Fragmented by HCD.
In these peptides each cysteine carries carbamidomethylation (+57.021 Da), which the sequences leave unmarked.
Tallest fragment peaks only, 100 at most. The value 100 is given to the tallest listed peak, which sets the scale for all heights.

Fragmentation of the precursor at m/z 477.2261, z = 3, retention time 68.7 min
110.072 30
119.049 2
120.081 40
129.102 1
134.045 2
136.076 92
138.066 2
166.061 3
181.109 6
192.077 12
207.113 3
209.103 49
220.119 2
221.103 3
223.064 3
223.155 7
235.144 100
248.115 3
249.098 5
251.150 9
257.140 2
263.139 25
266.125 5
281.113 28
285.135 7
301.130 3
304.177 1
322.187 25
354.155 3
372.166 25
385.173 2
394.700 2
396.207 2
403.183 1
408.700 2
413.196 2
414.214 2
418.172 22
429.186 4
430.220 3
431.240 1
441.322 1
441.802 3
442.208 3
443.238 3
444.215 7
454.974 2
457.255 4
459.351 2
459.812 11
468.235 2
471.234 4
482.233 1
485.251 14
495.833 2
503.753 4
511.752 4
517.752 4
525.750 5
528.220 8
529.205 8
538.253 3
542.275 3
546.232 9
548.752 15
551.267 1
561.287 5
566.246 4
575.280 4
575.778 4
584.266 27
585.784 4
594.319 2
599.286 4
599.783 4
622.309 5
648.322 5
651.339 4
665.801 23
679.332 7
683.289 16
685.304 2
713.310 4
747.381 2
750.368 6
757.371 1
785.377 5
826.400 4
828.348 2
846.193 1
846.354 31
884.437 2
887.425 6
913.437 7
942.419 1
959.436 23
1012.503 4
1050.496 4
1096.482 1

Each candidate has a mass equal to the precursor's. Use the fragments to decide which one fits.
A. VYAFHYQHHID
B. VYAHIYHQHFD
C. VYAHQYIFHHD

Best fit: B
Count of matched b and y ions: 6 for A, 16 for B and 10 for C.

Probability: 99%
Peak assignments: 110.072 immonium H | 120.081 immonium F | 134.045 y1 | 136.076 immonium Y | 181.109 AH-CO internal | 209.103 AH internal | 223.155 HI-CO internal | 235.144 a2 | 251.150 HI internal | 257.140 HF-CO internal | 263.139 b2 | 266.125 HQ internal | 281.113 y2 | 285.135 HF internal | 301.130 YH internal | 322.187 AHI internal | 372.166 YAH internal | 403.183 HQH internal | 413.196 QHF internal | 414.214 HIY internal | 418.172 y3 | 429.186 YHQ internal | 443.238 a4 | 471.234 b4 | 485.251 YAHI internal | 528.220 y4-H2O | 529.205 y4-NH3 | 542.275 IYHQ internal | 546.232 y4 | 548.752 y8^2 | 566.246 YHQH internal | 575.280 b9^2 | 575.778 b9^2 iso1 | 584.266 y9^2 | 665.801 y10^2 | 683.289 y5 | 747.381 b6 | 828.348 y6-H2O | 846.354 y6 | 884.437 b7 | 942.419 y7-NH3 | 959.436 y7 | 1012.503 b8